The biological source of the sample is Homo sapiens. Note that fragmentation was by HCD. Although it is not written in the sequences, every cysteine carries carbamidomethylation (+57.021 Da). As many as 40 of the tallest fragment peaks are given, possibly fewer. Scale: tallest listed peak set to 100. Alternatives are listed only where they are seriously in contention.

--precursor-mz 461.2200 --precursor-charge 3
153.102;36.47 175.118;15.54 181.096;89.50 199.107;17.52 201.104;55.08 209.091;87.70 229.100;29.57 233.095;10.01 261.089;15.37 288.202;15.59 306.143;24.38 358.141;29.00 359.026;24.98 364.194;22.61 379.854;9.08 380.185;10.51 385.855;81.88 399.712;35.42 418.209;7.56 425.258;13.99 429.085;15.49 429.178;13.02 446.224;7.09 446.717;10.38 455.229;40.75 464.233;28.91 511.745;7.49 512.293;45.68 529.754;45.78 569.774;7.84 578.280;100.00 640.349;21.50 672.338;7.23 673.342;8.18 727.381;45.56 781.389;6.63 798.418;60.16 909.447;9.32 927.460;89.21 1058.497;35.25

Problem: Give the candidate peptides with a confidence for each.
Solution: EPPMEASQSHLR [high, 99%]

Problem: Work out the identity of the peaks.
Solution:
| m/z | ion |
|---|---|
| 175.118 | y1 |
| 288.202 | y2 |
| 425.258 | y3 |
| 512.293 | y4 |
| 640.349 | y5 |
| 727.381 | y6 |
| 364.194 | y6++ |
| 798.418 | y7 |
| 399.712 | y7++ |
| 927.460 | y8 |
| 464.233 | y8++ |
| 1058.497 | y9 |
| 529.754 | y9++ |
| 578.280 | y10++ |
| 385.855 | y10+++ |
| 418.209 | y11+++ |
| 781.389 | y7-NH3 |
| 909.447 | y8-H2O |
| 455.229 | y8-H2O++ |
| 209.091 | b2-H2O |
| 306.143 | b3-H2O |
| 199.107 | a2 |
| 201.104 | internal PM-CO |
| 229.100 | internal PM |
| 233.095 | internal ME-CO |
| 261.089 | internal ME |
| 358.141 | internal PME |
| 429.178 | internal PMEA |